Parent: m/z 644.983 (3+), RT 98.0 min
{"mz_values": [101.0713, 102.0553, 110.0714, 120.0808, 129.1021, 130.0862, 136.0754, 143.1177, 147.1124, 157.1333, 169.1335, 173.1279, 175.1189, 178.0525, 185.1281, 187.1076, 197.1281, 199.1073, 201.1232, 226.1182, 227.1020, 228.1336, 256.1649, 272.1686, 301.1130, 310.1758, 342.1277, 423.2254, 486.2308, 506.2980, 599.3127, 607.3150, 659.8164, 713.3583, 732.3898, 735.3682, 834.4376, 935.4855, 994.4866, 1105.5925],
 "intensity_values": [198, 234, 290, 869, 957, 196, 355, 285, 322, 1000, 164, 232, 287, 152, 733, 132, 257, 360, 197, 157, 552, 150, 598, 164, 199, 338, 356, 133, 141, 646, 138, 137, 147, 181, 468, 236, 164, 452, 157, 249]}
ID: GKNDAINPEDFPEPVYK, 0.99
PTMs: none | Molecular formula: C87H129N21O29 | Explained intensity: 45% | Bond coverage: 8 of 16 | From protein: 1-phosphatidylinositol 4,5-bisphosphate phosphodiesterase beta-2 (PLCB2, Q00722) | Organism: Homo sapiens
Assignments:
| m/z | ion |
|---|---|
| 129.1021 | y1-H2O |
| 120.0808 | imm F |
| 506.2980 | y4 |
| 732.3898 | y6 |
| 342.1277 | PED internal |
| 136.0754 | imm Y |
| 310.1758 | y2 |
| 147.1124 | y1 |
| 102.0553 | imm E |
| 301.1130 | NDA internal |
| 130.0862 | y1-NH3 |
| 713.3583 | b7 |
| 272.1686 | a3 |
| 994.4866 | y8 |
| 486.2308 | b5 |
| 599.3127 | b6 |
| 423.2254 | PEPV internal |

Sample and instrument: The origin of the sample is Homo sapiens. Sample conditions: material: peripheral blood mononuclear cells; treatment: inflammatory stimulation; extract: cytoplasmic protein fraction; method: Q Exactive, shotgun LC-MS/MS. Digested with trypsin. Fragmentation type: HCD.